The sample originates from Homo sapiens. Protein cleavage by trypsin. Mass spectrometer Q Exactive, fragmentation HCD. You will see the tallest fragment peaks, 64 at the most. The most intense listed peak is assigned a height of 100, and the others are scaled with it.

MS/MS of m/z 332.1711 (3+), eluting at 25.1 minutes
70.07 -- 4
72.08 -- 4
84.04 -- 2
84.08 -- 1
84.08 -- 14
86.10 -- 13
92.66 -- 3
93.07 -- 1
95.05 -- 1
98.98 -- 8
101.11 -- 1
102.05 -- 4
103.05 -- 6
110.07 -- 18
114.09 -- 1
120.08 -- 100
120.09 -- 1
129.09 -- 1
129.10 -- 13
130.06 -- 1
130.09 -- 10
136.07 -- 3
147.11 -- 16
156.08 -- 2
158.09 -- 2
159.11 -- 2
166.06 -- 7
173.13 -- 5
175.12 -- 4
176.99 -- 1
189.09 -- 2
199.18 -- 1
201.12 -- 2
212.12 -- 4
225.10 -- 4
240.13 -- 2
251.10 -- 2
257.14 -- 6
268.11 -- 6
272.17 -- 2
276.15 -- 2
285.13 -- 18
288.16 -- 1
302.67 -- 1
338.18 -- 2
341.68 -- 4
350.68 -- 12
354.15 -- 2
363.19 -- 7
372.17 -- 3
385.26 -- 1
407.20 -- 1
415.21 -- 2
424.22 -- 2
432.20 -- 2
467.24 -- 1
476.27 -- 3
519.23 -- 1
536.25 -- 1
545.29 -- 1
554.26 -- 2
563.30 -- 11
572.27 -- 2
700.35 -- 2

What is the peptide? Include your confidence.
FFHSLSEK
Estimated probability: 99%
Lower-ranked matches: -

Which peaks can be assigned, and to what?
84.04 immonium E-H2O, 84.08 immonium K-NH3, 86.10 immonium L/I, 101.11 immonium K, 102.05 immonium E, 110.07 immonium H, 120.08 immonium F, 129.10 y_1-H2O, 130.09 y_1-NH3, 147.11 y_1, 173.13 int(SL-CO), 201.12 int(SL), 225.10 int(HS), 257.14 int(FH-CO), 276.15 y_2, 285.13 int(FH), 288.16 int(SLS), 341.68 y_6-H2O++, 350.68 y_6++, 354.15 int(FHS-H2O), 363.19 y_3, 372.17 int(FHS), 415.21 y_7-H2O++, 424.22 y_7++, 432.20 b_3, 476.27 y_4, 519.23 b_4, 545.29 y_5-H2O, 563.30 y_5, 700.35 y_6

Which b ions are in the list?
b3 and b4.

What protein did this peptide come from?
Thioredoxin (TXN, P10599), residues 41 to 48.

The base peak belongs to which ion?
That peak, m/z 120.08, is immonium F: the immonium ion of phenylalanine.

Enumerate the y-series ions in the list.
y1, y2, y3, y4, y5, y6 and y7.